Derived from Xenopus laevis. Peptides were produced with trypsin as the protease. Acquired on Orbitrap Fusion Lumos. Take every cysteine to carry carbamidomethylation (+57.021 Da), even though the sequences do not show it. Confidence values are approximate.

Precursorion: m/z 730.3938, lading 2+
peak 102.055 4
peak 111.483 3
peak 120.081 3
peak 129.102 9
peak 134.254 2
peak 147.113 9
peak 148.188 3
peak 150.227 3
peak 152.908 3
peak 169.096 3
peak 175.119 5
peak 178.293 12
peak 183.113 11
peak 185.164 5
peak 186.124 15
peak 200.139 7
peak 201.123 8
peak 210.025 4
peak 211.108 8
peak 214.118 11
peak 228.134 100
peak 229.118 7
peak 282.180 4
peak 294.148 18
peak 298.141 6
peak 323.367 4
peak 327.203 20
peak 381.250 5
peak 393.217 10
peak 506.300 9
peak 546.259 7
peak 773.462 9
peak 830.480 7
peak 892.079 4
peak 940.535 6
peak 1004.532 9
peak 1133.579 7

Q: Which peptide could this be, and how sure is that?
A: INVESSGPGLLVM(+15.99)K (high)

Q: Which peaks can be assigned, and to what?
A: 147.113 y1; 294.148 y2; 393.217 y3; 506.300 y4; 773.462 y7; 830.480 y8; 1133.579 y11; 228.134 b2; 327.203 b3; 129.102 y1-H2O; 211.108 b2-NH3; 200.139 a2; 186.124 NV-CO internal; 201.123 VE-CO internal; 214.118 NV internal; 229.118 VE internal; 381.250 PGLL internal; 102.055 Imm-E